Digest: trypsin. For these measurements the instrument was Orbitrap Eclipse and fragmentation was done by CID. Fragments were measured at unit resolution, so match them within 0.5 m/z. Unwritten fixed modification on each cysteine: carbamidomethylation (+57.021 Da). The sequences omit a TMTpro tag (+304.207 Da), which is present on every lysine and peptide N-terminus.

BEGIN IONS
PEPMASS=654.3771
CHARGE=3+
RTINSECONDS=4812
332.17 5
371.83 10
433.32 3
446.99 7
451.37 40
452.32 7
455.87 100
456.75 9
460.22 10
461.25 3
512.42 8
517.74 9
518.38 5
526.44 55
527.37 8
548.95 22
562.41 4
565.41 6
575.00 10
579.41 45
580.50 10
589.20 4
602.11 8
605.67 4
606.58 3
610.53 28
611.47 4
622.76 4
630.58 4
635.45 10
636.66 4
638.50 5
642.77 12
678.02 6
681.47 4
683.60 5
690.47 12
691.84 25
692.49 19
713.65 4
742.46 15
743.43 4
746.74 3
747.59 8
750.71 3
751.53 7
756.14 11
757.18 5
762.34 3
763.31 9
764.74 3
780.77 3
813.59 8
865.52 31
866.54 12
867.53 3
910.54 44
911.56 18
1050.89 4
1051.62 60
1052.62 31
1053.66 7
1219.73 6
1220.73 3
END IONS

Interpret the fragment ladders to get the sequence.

With m/z 654.3771 and charge 3+, the precursor has a neutral mass of 1960.109 Da.

The y series is read from the C-terminus and starts from water plus a proton (19.018):
y1 451.37: +432.35 = K(+304.21)
y2 579.41: +128.04 = Q
y3 742.46: +163.05 = Y
y4 813.59: +71.13 = A
y5 910.54: +96.95 = P
Beyond the last y ion, up to the whole peptide (MH+): 1050.58 = an unresolved gap

b-ion series, N-terminus onward, starting at 1.007 (a proton):
b? 638.50: +637.49 = a gap that may be F + W, or M(+15.99) + W, after taking off the terminal +304.21 (this step gives no order)
b? 751.53: +113.03 = L/I
b? 865.52: +113.99 = N
b? 1051.62: +186.10 = W
b? 1219.73: +168.11 = a gap that may be A + P (this step gives no order)
Delta mass, final b ion to full peptide (MH+ minus water): 723.38 = an unresolved gap

Result: [gap 637.49]LNWPAYQK, incomplete where a mass is shown. Mass does not tell L from I, so L stands for either.

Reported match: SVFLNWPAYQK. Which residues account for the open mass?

637.49 Da is (+304.21)-SVF, whose residues add up to 637.376.
The whole peptide comes to 1960.107 Da, against 1960.109 measured.

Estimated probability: 0.99
Annotation: 371.83: y3^2, 451.37: y1, 452.32: y1 isotope, 455.87: y5^2, 526.44: b6^2, 548.95: y6^2, 562.41: y2-17, 575.00: b7^2, 579.41: y2, 580.50: y2 isotope, 610.53: b8^2, 638.50: b3, 691.84: b9^2, 742.46: y3, 743.43: y3 isotope, 751.53: b4, 756.14: b10^2, 813.59: y4, 865.52: b5, 866.54: b5 isotope, 910.54: y5, 911.56: y5 isotope, 1051.62: b6, 1052.62: b6 isotope, 1219.73: b8, 1220.73: b8 isotope